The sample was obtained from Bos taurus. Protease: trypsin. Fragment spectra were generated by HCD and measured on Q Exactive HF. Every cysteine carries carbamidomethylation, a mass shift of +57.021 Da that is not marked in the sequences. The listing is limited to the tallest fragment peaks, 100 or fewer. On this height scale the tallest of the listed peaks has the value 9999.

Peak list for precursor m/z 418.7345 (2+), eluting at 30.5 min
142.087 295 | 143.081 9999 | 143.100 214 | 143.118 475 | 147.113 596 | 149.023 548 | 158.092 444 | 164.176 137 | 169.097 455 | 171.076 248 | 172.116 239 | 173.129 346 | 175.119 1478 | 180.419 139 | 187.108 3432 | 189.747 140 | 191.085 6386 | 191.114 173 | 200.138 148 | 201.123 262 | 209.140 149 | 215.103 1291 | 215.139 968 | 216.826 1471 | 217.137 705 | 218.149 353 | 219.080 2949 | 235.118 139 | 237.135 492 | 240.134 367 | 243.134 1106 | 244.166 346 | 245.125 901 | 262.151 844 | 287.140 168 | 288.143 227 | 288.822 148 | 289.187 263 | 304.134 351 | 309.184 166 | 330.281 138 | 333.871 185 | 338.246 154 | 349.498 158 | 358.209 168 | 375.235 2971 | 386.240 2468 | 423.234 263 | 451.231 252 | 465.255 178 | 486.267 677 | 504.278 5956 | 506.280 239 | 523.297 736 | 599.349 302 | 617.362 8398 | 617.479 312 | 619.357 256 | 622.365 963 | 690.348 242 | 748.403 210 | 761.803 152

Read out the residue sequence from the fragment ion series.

The neutral mass of the precursor (m/z 418.7345, 2+) is 835.454 Da.

Reading the y ions from the C-terminus, with water plus a proton (19.018) as the start:
y1 147.113: +128.095 = K
y2 218.149: +71.036 = A
y3 289.187: +71.038 = A
y4 386.240: +97.053 = P
y5 523.297: +137.057 = H
y6 622.365: +99.068 = V
Delta mass, final y ion to intact peptide (MH+): 214.10 = possibly D + V (order not shown)

Here is the b series, read from the N-terminus and starting from a proton (1.007):
b2 215.103: +214.096 = possibly D + V (order not shown)
b4 451.231: +236.128 = possibly H + V (order not shown)
b 690.348: +239.117 = unidentified residues
Last b ion to MH+ minus water: 128.10 = K

From these steps alone: <gap 214.096>VHPAAK.

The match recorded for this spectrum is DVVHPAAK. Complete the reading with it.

214.096: DV, 214.095 by calculation
Its calculated mass is 835.455 Da, and the precursor gives 835.454.

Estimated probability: 0.99
Annotated peaks: a2 = 187.108 | y4 = 386.240 | b2 = 215.103 | y6 = 622.365 | y5^2 = 262.151 | y5 = 523.297 | y1 = 147.113 | y2 = 218.149 | a4 = 423.234 | y3 = 289.187 | y2-NH3 = 201.123 | b4 = 451.231 | b7 = 690.348 | y2-H2O = 200.138